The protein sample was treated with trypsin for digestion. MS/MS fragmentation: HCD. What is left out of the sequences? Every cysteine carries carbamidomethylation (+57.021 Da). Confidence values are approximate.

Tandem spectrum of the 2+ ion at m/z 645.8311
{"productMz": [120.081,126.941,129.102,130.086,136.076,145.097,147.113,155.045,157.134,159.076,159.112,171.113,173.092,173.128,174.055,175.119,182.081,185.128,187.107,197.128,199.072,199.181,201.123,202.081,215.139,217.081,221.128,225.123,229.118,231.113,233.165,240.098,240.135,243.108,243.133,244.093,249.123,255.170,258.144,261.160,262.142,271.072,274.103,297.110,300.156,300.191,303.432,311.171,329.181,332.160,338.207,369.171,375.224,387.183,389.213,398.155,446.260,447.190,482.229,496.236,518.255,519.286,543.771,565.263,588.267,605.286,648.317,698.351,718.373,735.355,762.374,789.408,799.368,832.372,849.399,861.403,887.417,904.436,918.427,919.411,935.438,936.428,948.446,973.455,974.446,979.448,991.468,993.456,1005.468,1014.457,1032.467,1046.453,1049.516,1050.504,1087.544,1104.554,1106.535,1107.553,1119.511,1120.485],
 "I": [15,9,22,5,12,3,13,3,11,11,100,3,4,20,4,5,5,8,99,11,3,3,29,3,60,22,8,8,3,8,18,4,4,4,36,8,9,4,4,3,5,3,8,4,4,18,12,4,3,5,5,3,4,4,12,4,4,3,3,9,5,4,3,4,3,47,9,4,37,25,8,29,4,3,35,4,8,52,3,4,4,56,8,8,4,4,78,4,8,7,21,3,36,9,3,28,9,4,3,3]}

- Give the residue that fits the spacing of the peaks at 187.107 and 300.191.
  A difference of 113.084 is observed; it matches leucine or isoleucine (L/I), residue mass 113.084.

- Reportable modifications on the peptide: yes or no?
  Yes, report deamidation on N5.

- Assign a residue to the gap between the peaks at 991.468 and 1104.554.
  Delta = 113.086; match: leucine or isoleucine (L/I) (residue mass 113.084).

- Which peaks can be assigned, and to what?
  a2 at 159.112; b2 at 187.107; y9 at 991.468; y8 at 904.436; y5 at 605.286; y6 at 718.373; y7 at 789.408; LS internal at 201.123; y10 at 1104.554; SE internal at 217.081; y1-H2O at 129.102; LS-CO internal at 173.128; b3 at 300.191; y1 at 147.113; y3 at 389.213; AI-CO internal at 157.134; y9^2+ at 496.236; EN internal at 244.093; AI internal at 185.128; y8-NH3 at 887.417; SN(deam)A internal at 274.103; y9-H2O at 973.455; y4 at 518.255; y1-NH3 at 130.086; N(deam)AI internal at 300.156; y9-NH3 at 974.446; y2-NH3 at 258.144; NQ internal at 243.108; y10-H2O^2+ at 543.771; y5-NH3 at 588.267; SE-H2O internal at 199.072

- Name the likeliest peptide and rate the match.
  SVLSN(deam)AISENQK
ID confidence: 99%